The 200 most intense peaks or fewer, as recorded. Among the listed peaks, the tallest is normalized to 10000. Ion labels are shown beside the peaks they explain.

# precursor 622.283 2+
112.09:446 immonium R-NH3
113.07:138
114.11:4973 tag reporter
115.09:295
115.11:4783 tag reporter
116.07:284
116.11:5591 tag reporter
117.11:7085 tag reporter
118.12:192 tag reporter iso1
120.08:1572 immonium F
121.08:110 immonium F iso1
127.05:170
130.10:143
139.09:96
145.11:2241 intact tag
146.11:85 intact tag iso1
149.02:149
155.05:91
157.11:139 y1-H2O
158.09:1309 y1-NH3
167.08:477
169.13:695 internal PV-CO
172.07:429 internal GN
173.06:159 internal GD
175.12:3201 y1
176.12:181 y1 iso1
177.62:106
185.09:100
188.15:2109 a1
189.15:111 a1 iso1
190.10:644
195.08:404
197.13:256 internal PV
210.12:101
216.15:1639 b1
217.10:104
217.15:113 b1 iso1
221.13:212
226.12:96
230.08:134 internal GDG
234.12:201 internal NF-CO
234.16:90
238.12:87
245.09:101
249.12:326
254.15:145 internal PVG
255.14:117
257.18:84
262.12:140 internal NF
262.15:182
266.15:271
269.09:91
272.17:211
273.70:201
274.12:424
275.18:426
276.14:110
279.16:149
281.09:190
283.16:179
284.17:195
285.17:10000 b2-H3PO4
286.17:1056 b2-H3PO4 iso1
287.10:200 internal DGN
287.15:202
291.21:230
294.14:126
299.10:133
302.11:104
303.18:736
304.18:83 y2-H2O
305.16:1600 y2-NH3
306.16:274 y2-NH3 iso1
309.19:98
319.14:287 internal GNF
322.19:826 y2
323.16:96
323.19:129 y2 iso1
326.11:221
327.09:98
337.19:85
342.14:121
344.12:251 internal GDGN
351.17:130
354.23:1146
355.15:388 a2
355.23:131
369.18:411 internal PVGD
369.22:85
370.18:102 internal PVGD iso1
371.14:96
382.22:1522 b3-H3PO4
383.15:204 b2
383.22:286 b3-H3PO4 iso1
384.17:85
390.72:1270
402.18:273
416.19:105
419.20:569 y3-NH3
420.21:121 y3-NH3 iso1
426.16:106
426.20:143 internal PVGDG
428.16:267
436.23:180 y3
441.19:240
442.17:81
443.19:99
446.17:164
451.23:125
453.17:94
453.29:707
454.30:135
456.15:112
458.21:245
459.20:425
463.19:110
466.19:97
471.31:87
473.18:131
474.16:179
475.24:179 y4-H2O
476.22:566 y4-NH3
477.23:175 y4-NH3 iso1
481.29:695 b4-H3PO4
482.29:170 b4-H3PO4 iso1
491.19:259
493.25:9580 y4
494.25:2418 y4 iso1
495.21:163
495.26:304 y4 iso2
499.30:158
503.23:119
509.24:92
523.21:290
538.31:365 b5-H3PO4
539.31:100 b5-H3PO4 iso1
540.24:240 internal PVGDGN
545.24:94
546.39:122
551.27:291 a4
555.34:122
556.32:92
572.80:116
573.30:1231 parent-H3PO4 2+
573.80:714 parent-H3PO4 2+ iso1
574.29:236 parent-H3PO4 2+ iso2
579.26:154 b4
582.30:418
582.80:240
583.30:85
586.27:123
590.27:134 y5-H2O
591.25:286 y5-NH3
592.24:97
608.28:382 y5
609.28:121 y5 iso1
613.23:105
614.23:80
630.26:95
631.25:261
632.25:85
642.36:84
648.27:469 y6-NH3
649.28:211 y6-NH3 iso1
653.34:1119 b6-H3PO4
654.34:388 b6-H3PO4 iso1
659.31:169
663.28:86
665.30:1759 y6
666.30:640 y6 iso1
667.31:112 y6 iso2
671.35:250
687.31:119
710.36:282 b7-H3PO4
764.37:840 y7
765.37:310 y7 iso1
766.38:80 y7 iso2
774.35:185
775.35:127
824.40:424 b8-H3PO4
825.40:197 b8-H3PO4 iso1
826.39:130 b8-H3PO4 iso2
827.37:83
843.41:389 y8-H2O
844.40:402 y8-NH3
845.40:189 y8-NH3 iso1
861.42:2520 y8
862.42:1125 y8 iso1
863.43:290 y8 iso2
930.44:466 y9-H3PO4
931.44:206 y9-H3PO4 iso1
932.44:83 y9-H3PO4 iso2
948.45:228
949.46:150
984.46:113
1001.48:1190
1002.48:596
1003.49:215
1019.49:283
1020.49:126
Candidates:
1) [+144.1021]-AS[+79.9663]PVGDGNFR, 0.99
Modifications: an iTRAQ 4-plex tag on the N-terminus and phosphorylation on S2
Elemental formula: C47[13C]3H79N15[15N]O19P
Explained intensity: 79%
Bond coverage: 9 of 9
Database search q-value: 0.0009
Protein match: C2 domain-containing protein 5 (C2CD5, Q86YS7)
Observed mass: 1242.551 Da

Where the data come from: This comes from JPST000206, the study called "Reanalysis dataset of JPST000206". The specimen is from Homo sapiens. Experimental condition: strain: HCT116; material: cells; extract: IMAC phosphopeptide enrichment; itraq mix: metastatic clone (116, 117) and non-metastatic parent clone (114, 115). Digestion of the proteins employed trypsin. Instrument for these spectra: LTQ Orbitrap Velos.